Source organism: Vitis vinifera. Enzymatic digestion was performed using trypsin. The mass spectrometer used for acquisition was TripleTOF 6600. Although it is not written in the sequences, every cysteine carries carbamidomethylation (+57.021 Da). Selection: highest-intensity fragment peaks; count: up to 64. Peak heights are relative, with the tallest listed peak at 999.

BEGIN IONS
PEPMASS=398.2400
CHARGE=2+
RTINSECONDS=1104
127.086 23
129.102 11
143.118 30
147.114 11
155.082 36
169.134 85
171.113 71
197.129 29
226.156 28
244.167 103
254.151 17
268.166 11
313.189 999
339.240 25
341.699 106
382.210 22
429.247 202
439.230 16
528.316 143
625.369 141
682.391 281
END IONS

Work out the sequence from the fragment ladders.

The precursor, m/z 398.2400 with charge state 2+, has neutral mass 794.465 Da.

y series (read from the C-terminus; start 19.018, water plus a proton):
y1 147.114: +128.096 = K
y2 244.167: +97.053 = P
y4 429.247: +185.080 = possibly A + N, or G + Q
y5 528.316: +99.069 = V
y6 625.369: +97.053 = P
y7 682.391: +57.022 = G
Difference between MH+ and the last y ion: 113.08 = L/I

We read the b series from the N-terminus, starting from a proton (1.007):
b2 171.113: +170.106 = possibly A + V, or G + L/I
b3 268.166: +97.053 = P

So far the sequence reads LGPV<gap 185.080>PK, with masses in place of the unread parts. L stands for leucine or isoleucine, which have the same mass.

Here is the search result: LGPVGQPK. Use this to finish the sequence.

- GQ: calculated 185.080, observed 185.080
Calculated mass 794.465 Da; observed 794.465 Da.

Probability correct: 0.99
Annotated peaks: 147.114: y1, 244.167: y2, 429.247: y4, 528.316: y5, 625.369: y6, 313.189: y6^2, 682.391: y7, 341.699: y7^2, 171.113: b2, 268.166: b3, 129.102: y1-18, 226.156: y2-18, 143.118: a2, 127.086: internal GP-28, 155.082: internal GP, 169.134: internal PV-28, 197.129: internal PV, 254.151: internal GPV, 382.210: internal PVGQ